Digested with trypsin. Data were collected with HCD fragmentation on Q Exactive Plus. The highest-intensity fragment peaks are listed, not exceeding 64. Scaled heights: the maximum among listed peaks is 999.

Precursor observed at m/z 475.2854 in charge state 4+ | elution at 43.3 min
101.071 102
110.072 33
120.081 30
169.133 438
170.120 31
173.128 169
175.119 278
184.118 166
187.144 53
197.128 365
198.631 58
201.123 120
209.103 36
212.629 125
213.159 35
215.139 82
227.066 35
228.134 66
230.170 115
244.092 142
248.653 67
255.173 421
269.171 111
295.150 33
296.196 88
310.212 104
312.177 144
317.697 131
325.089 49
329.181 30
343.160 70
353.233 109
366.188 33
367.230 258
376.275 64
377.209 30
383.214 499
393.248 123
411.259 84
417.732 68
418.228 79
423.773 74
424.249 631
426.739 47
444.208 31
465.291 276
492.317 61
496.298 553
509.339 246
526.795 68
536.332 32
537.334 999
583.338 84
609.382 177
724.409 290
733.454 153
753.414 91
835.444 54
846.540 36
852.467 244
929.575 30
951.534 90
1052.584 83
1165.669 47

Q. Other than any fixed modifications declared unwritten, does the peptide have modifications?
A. Yes. To report: a TMT 6/10/11-plex tag on the N-terminus.

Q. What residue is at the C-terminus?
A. Arginine, i.e. R.

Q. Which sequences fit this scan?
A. [TMT6plex]-HGLPVLTVQDIIAHR
Confidence: very strong
Could also be: -

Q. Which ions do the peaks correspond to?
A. {"y1": 175.119, "y2": 312.177, "y3": 383.214, "y4": 496.298, "y4^2+": 248.653, "y5": 609.382, "y6": 724.409, "y7": 852.467, "y7^2+": 426.739, "y8": 951.534, "y9": 1052.584, "y9^2+": 526.795, "y10": 1165.669, "y10^2+": 583.338, "b1": 367.230, "b1^2+": 184.118, "b2": 424.249, "b2^2+": 212.629, "b3": 537.334, "b3^2+": 269.171, "b4^2+": 317.697, "b5": 733.454, "b6": 846.540, "b6^2+": 423.773, "y2-17": 295.150, "y3-17": 366.188, "y7-17": 835.444, "y7-18^2+": 417.732, "y7-17^2+": 418.228, "b7-18": 929.575, "b7-18^2+": 465.291, "a3": 509.339, "PV-28 internal": 169.133, "TV-28 internal": 173.128, "LT-28 internal": 187.144, "PV internal": 197.128, "TV internal": 201.123, "AH internal": 209.103, "VL internal": 213.159, "LT internal": 215.139, "VQ internal": 228.134, "QD internal": 244.092, "LPV internal": 310.212, "TVQ internal": 329.181, "VQD internal": 343.160, "PVLT internal": 411.259, "TVQD internal": 444.208, "imm(Q)": 101.071, "imm(H)": 110.072, "intact tag": 230.170}